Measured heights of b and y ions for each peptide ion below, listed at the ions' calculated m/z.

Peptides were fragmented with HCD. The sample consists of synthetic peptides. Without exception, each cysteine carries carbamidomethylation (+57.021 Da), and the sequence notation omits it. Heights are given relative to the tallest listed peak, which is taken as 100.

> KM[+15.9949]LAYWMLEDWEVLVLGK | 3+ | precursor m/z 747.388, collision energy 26
| 147.113 | 14 | "y1"
| 204.134 | 56 | "y2"
| 276.138 | 2 | "b2"
| 317.218 | 59 | "y3"
| 389.222 | 2 | "b3"
| 405.204 | 13 | "b6^2"
| 416.287 | 41 | "y4"
| 460.259 | 13 | "b4"
| 470.725 | 19 | "b7^2"
| 472.284 | 6 | "y8^2"
| 527.267 | 7 | "b8^2"
| 529.371 | 33 | "y5"
| 591.788 | 3 | "b9^2"
| 623.322 | 39 | "b5"
| 628.439 | 44 | "y6"
| 649.301 | 2 | "b10^2"
| 650.861 | 3 | "y11^2"
| 757.482 | 57 | "y7"
| 806.862 | 17 | "b12^2"
| 809.401 | 80 | "b6"
| 856.397 | 11 | "b13^2"
| 912.939 | 3 | "b14^2"
| 940.442 | 100 | "b7"
| 943.561 | 38 | "y8"
| 962.473 | 3 | "b15^2"
| 1053.526 | 25 | "b8"
| 1058.588 | 61 | "y9"
| 1182.569 | 10 | "b9"
| 1187.631 | 57 | "y10"
| 1297.596 | 20 | "b10"
| 1300.715 | 19 | "y11"

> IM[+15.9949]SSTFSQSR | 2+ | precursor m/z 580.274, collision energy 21
| 175.119 | 2 | "y1"
| 261.127 | 35 | "b2"
| 262.151 | 3 | "y2"
| 348.159 | 9 | "b3"
| 390.210 | 3 | "y3"
| 435.191 | 3 | "b4"
| 477.242 | 9 | "y4"
| 523.732 | 19 | "y9^2"
| 536.238 | 2 | "b5"
| 624.310 | 10 | "y5"
| 683.307 | 2 | "b6"
| 725.358 | 11 | "y6"
| 812.390 | 14 | "y7"
| 898.398 | 2 | "b8"
| 899.422 | 100 | "y8"
| 1046.457 | 6 | "y9"

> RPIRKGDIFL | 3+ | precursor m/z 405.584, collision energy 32
| 132.102 | 11 | "y1"
| 279.170 | 3 | "y2"
| 326.224 | 1 | "b5^2"
| 412.248 | 100 | "b7^2"
| 468.791 | 11 | "b8^2"
| 542.325 | 10 | "b9^2"

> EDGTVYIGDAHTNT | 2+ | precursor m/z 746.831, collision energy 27
| 120.066 | 1 | "y1"
| 234.108 | 2 | "y2"
| 245.077 | 9 | "b2"
| 302.098 | 9 | "b3"
| 335.156 | 3 | "y3"
| 403.146 | 27 | "b4"
| 472.215 | 20 | "y4"
| 496.228 | 2 | "y9^2"
| 502.214 | 15 | "b5"
| 543.252 | 23 | "y5"
| 658.279 | 10 | "y6"
| 665.278 | 11 | "b6"
| 715.301 | 98 | "y7"
| 778.362 | 4 | "b7"
| 828.385 | 55 | "y8"
| 991.448 | 100 | "y9"
| 1090.516 | 23 | "y10"
| 1191.564 | 3 | "y11"
| 1248.585 | 5 | "y12"

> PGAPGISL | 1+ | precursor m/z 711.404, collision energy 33
| 155.081 | 25 | "b2"
| 219.134 | 6 | "y2"
| 226.119 | 20 | "b3"
| 323.171 | 6 | "b4"
| 332.218 | 3 | "y3"
| 380.193 | 24 | "b5"
| 389.239 | 2 | "y4"
| 486.292 | 100 | "y5"
| 493.277 | 28 | "b6"
| 557.329 | 8 | "y6"
| 580.309 | 8 | "b7"

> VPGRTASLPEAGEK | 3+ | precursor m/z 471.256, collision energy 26
| 147.113 | 1 | "y1"
| 197.128 | 1 | "b2"
| 315.658 | 26 | "y6^2"
| 335.188 | 2 | "b7^2"
| 391.730 | 3 | "b8^2"
| 404.214 | 5 | "y4"
| 533.257 | 3 | "y5"
| 608.320 | 16 | "y12^2"
| 630.309 | 29 | "y6"
| 656.846 | 100 | "y13^2"
| 669.368 | 5 | "b7"
| 782.452 | 6 | "b8"

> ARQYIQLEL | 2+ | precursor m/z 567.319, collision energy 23
| 132.102 | 19 | "y1"
| 228.146 | 3 | "b2"
| 261.145 | 26 | "y2"
| 316.679 | 4 | "b5^2"
| 374.229 | 20 | "y3"
| 380.709 | 51 | "b6^2"
| 437.251 | 75 | "b7^2"
| 501.772 | 86 | "b8^2"
| 519.267 | 11 | "b4"
| 615.371 | 2 | "y5"
| 632.352 | 58 | "b5"
| 760.410 | 100 | "b6"
| 873.494 | 95 | "b7"
| 1002.537 | 38 | "b8"

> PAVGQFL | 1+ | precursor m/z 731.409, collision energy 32
| 132.102 | 7 | "y1"
| 169.097 | 100 | "b2"
| 268.166 | 56 | "b3"
| 279.170 | 36 | "y2"
| 325.187 | 26 | "b4"
| 407.229 | 6 | "y3"
| 453.246 | 50 | "b5"
| 464.250 | 5 | "y4"
| 563.319 | 8 | "y5"
| 600.314 | 23 | "b6"
| 634.356 | 3 | "y6"

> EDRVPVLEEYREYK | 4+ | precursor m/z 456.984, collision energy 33
| 147.113 | 37 | "y1"
| 199.111 | 6 | "y4^3"
| 250.627 | 6 | "b4^2"
| 298.164 | 3 | "y4^2"
| 299.153 | 31 | "b5^2"
| 310.176 | 35 | "y2"
| 348.687 | 1 | "b6^2"
| 379.695 | 11 | "y5^2"
| 401.178 | 37 | "b3"
| 442.563 | 8 | "y10^3"
| 444.217 | 15 | "y6^2"
| 500.246 | 77 | "b4"
| 508.738 | 45 | "y7^2"
| 565.280 | 100 | "y8^2"
| 565.962 | 3 | "y13^3"
| 595.320 | 7 | "y4"
| 597.299 | 1 | "b5"
| 614.814 | 15 | "y9^2"
| 663.340 | 10 | "y10^2"
| 696.367 | 14 | "b6"
| 758.383 | 20 | "y5"
| 887.426 | 32 | "y6"
| 1016.468 | 30 | "y7"
| 1129.552 | 8 | "y8"

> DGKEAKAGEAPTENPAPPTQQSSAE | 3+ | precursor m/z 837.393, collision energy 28
| 148.060 | 23 | "y1"
| 219.098 | 25 | "y2"
| 301.151 | 3 | "b3"
| 306.130 | 6 | "y3"
| 393.162 | 7 | "y4"
| 430.193 | 5 | "b4"
| 443.717 | 2 | "b9^2"
| 479.235 | 4 | "b10^2"
| 501.230 | 8 | "b5"
| 521.220 | 5 | "y5"
| 527.762 | 2 | "b11^2"
| 578.286 | 5 | "b12^2"
| 629.325 | 5 | "b6"
| 642.807 | 16 | "b13^2"
| 649.279 | 3 | "y6"
| 699.828 | 38 | "b14^2"
| 748.355 | 9 | "b15^2"
| 757.384 | 2 | "b8"
| 783.873 | 84 | "b16^2"
| 832.400 | 7 | "b17^2"
| 847.379 | 7 | "y8"
| 886.427 | 5 | "b9"
| 931.450 | 6 | "b19^2"
| 944.432 | 100 | "y9"
| 957.464 | 13 | "b10"
| 995.479 | 10 | "b20^2"
| 1015.469 | 3 | "y10"
| 1054.516 | 3 | "b11"
| 1059.509 | 7 | "b21^2"
| 1103.025 | 3 | "b22^2"
| 1112.522 | 6 | "y11"
| 1146.541 | 2 | "b23^2"
| 1155.564 | 2 | "b12"
| 1182.059 | 2 | "b24^2"
| 1226.565 | 2 | "y12"
| 1284.607 | 3 | "b13"
| 1398.650 | 2 | "b14"

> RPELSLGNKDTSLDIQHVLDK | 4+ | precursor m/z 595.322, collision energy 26
| 147.113 | 2 | "y1"
| 254.161 | 14 | "b2"
| 375.224 | 1 | "y3"
| 383.204 | 4 | "b3"
| 426.751 | 3 | "y7^2"
| 433.561 | 2 | "b12^3"
| 474.292 | 1 | "y4"
| 542.621 | 37 | "y14^3"
| 555.799 | 1 | "b10^2"
| 561.628 | 18 | "y15^3"
| 583.320 | 2 | "b5"
| 584.322 | 2 | "y10^2"
| 589.979 | 3 | "b16^3"
| 599.323 | 2 | "y16^3"
| 606.323 | 1 | "b11^2"
| 611.351 | 4 | "y5"
| 628.334 | 3 | "y17^3"
| 634.846 | 4 | "y11^2"
| 635.666 | 1 | "b17^3"
| 649.839 | 1 | "b12^2"
| 666.029 | 4 | "y18^3"
| 668.688 | 1 | "b18^3"
| 692.359 | 13 | "y12^2"
| 696.404 | 4 | "b6"
| 706.381 | 2 | "b13^2"
| 709.043 | 16 | "y19^3"
| 739.410 | 2 | "y6"
| 741.394 | 3 | "y20^3"
| 744.725 | 9 | "b20^3"
| 753.425 | 1 | "b7"
| 756.407 | 9 | "y13^2"
| 763.894 | 9 | "b14^2"
| 813.428 | 100 | "y14^2"
| 841.939 | 22 | "y15^2"
| 867.468 | 2 | "b8"
| 898.481 | 1 | "y16^2"
| 941.997 | 3 | "y17^2"

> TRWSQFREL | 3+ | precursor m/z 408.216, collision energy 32
| 132.102 | 40 | "y1"
| 258.156 | 45 | "b2"
| 417.246 | 32 | "y3"
| 444.235 | 14 | "b3"
| 481.751 | 9 | "b7^2"
| 531.267 | 26 | "b4"
| 561.296 | 7 | "y8^2"
| 564.314 | 100 | "y4"
| 659.326 | 10 | "b5"
| 692.373 | 16 | "y5"
| 779.405 | 7 | "y6"

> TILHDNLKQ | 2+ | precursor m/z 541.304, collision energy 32
| 147.076 | 100 | "y1"
| 215.139 | 44 | "b2"
| 275.171 | 20 | "y2"
| 377.696 | 24 | "y6^2"
| 434.238 | 26 | "y7^2"
| 465.282 | 7 | "b4"
| 490.780 | 5 | "y8^2"
| 502.298 | 8 | "y4"
| 580.309 | 12 | "b5"
| 617.325 | 17 | "y5"
| 694.352 | 30 | "b6"
| 754.384 | 32 | "y6"
| 807.436 | 35 | "b7"
| 867.468 | 40 | "y7"
| 935.531 | 12 | "b8"